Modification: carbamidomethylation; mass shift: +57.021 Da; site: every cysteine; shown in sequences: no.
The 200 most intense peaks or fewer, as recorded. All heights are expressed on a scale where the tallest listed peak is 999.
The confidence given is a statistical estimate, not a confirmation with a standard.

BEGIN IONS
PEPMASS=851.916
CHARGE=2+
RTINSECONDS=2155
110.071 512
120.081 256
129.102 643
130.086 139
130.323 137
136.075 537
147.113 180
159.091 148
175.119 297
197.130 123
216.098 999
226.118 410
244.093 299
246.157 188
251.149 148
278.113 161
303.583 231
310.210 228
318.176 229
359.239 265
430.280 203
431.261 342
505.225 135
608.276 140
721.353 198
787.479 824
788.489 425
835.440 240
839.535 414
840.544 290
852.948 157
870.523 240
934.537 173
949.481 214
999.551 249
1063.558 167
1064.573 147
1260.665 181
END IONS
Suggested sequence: TNYNFEM(+15.99)PFLALAR
Confidence in the match: very high
Mods: oxidation on M7
Chemical formula: C78H115N19O22S
Theoretical neutral mass: 1701.8185 Da
Explained intensity: 40%
Bonds covered: 7 of 13
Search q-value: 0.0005
Species: Anncaliia algerae
Observed mass: 1701.817 Da
Residues whose order the peaks leave open: T1-N2, Y3-F5, E6-M7, P8-L10
Fragment ions: 216.098 [b2], 787.479 [y7], 136.075 [imm Y], 788.489 [y7 isotope], 175.119 [y1], 359.239 [y3], 120.081 [imm F], 870.523 [y8-CH4SO], 430.280 [y4], 246.157 [y2], 1063.558 [y9]

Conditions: Sampled organism(s): Anncaliia algerae. Sample details: material: purified polar tubes from germinated spores; extract: sequential extract: 2.5% SDS, then 2.5% SDS with 100 mM DTT. Peptides were generated by digestion with trypsin. Spectra were recorded on Q Exactive HF using HCD fragmentation.